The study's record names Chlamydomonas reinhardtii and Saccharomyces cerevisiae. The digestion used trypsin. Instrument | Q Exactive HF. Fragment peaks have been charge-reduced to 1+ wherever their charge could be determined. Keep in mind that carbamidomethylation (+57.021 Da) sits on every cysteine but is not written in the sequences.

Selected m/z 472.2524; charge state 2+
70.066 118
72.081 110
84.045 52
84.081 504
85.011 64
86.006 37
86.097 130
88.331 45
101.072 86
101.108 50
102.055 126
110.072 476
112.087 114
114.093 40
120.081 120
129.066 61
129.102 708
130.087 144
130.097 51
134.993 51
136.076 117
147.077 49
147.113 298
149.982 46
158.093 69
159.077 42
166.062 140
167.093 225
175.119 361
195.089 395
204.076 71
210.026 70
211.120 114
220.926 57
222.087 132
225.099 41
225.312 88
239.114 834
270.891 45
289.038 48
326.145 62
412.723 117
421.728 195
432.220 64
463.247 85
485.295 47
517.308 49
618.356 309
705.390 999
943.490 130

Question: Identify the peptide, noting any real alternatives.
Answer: THSTAISAR (0.99)

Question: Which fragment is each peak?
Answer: y(1) = 175.119, y(5) = 517.308, y(6) = 618.356, y(7) = 705.390, y(8)^2 = 421.728, b(2) = 239.114, b(3) = 326.145, y(1)-17 = 158.093, y(8)-18^2 = 412.723, a(2) = 211.120, p-18^2 = 463.247, p = 943.490, SA internal = 159.077, HS internal = 225.099, immonium L/I = 86.097, immonium H = 110.072, immonium R-17 = 112.087

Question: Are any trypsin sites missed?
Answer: Zero.